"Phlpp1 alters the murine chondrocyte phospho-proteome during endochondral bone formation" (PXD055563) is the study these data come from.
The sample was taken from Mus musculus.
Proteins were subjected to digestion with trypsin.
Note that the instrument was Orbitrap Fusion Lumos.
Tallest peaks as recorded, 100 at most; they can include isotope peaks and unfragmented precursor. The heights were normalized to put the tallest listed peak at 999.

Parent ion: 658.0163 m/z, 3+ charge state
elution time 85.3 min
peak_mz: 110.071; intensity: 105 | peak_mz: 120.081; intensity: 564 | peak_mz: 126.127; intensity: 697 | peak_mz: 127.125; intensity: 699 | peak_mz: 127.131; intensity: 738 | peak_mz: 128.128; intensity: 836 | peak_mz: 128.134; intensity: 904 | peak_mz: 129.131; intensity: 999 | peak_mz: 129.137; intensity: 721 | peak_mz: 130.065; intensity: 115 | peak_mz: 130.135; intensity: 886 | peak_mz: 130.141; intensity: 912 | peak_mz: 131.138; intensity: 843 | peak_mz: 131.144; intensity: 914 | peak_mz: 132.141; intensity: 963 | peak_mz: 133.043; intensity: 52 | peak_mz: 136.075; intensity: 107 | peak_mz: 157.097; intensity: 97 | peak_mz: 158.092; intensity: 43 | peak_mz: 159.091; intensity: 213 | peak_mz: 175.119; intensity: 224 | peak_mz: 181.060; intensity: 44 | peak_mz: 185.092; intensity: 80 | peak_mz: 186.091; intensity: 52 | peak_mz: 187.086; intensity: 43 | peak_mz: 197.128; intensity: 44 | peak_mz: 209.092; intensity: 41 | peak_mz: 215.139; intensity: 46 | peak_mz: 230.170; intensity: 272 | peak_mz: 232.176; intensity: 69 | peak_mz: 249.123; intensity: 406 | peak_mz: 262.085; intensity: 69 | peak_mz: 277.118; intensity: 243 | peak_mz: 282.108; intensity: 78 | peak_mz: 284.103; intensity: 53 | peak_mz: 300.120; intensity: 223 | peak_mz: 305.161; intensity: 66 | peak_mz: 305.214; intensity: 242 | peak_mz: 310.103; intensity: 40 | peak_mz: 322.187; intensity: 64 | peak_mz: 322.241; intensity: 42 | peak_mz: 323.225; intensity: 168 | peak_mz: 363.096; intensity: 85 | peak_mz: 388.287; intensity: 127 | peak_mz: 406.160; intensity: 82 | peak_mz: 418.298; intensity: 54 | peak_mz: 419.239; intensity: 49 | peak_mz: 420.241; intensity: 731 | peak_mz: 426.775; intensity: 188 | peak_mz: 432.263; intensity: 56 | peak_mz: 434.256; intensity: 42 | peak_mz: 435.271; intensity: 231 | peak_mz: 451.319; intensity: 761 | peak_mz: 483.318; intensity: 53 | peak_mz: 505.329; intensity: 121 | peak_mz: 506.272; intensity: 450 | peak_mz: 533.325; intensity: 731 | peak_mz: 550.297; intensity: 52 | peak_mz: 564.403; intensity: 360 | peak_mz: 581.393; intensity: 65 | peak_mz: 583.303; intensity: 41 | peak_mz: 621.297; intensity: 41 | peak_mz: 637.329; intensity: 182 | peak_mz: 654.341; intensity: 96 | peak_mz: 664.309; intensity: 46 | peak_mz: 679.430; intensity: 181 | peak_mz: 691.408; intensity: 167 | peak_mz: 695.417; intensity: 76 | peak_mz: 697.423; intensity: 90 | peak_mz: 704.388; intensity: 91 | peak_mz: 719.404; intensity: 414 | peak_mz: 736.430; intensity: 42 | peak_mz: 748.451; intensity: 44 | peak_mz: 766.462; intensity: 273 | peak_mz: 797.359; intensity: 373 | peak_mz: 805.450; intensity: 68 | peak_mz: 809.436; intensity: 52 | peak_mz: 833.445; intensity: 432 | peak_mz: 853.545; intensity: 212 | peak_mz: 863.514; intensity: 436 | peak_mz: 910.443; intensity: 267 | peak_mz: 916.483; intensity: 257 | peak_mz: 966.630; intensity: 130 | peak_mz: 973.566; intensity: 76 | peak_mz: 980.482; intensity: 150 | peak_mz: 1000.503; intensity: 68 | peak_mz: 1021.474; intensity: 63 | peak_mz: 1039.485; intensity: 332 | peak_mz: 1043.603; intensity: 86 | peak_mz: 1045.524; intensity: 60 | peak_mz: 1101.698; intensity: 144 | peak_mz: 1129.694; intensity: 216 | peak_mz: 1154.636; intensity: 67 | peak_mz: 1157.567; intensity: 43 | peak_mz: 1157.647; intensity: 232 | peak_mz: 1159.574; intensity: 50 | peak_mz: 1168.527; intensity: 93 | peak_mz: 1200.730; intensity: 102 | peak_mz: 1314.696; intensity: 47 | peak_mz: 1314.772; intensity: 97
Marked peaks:
126.127 reporter
127.125 reporter
127.131 reporter
128.128 reporter
128.134 reporter
129.131 reporter
129.137 reporter
130.135 reporter
130.141 reporter
131.138 reporter
131.144 reporter
132.141 reporter
159.091 W immonium
282.108 int PSD-H2O
300.120 int PSD
305.214 intact tag
420.241 b(1)+
432.263 y(5)++
451.319 y(1)+
505.329 a(2)+
533.325 b(2)+
564.403 y(2)+
679.430 y(3)+
691.408 a(3)+
719.404 b(3)+
748.451 y(4)-H2O+
766.462 y(4)+
805.450 a(4)+
833.445 b(4)+
863.514 y(5)+
916.483 b(5)-CH4SO+
980.482 b(5)+
1045.524 b(6)-CH4SO+
Ranking: {"[TMTpro]-DIWNM[Oxidation]EPSDLK[TMTpro]": 0.99}
Mods: a TMTpro tag on the N-terminus, oxidation on M5 and a TMTpro tag on K11
Chemical formula: C75[13C]14H140N16[15N]4O27S
Monoisotopic mass: 1971.0269 Da
Intensity explained: 67%
Cleavages seen: 10 of 10
From protein: Glycogen phosphorylase, liver form (Pygl, Q9ET01)
Organism: Mus musculus
Measured neutral mass: 1971.027 Da
Residues the ladder does not order: none